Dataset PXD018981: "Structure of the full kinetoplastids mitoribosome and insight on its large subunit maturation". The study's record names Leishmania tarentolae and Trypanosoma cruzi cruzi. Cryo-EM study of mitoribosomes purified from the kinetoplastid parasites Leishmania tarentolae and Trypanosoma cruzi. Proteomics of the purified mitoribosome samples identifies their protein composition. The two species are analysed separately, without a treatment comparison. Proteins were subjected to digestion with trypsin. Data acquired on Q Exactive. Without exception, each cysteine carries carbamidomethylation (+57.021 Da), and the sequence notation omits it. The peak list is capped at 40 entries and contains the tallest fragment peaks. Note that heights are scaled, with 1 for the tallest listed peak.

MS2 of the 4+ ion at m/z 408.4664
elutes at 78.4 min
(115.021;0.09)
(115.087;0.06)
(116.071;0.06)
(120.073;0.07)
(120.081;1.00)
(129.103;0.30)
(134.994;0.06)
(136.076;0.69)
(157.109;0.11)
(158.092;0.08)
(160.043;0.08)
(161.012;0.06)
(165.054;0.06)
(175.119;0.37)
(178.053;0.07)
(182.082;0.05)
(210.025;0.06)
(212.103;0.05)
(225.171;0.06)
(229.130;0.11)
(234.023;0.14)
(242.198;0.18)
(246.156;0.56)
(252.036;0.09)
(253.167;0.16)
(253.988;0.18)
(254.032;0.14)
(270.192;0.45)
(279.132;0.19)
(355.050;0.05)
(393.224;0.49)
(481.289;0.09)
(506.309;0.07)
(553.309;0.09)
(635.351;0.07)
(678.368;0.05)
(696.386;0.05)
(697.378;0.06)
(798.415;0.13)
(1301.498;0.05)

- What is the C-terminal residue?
  Arginine (R).

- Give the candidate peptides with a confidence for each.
  RLPNNTHYELFAR [secure, 99%]

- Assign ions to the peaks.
  120.08 [F immonium]; 136.08 [Y immonium]; 157.11 [y1-H2O]; 158.09 [y1-NH3]; 175.12 [y1]; 212.10 [int. PN]; 229.13 [y2-NH3]; 242.20 [a2]; 246.16 [y2]; 253.17 [b2-NH3]; 270.19 [b2]; 393.22 [y3]; 481.29 [b4]; 506.31 [y4]; 635.35 [y5]; 678.37 [b6-H2O]; 696.39 [b6]; 798.42 [y6]

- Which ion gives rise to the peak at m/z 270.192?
  The peak at m/z 270.192 belongs to b2, i.e. the first 2 residues (RL), charge 1+.

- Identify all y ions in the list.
  y1, y2, y3, y4, y5 and y6.

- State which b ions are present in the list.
  b2, b4 and b6.

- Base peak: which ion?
  m/z 120.081 is assigned as F immonium, that is, the immonium ion of phenylalanine.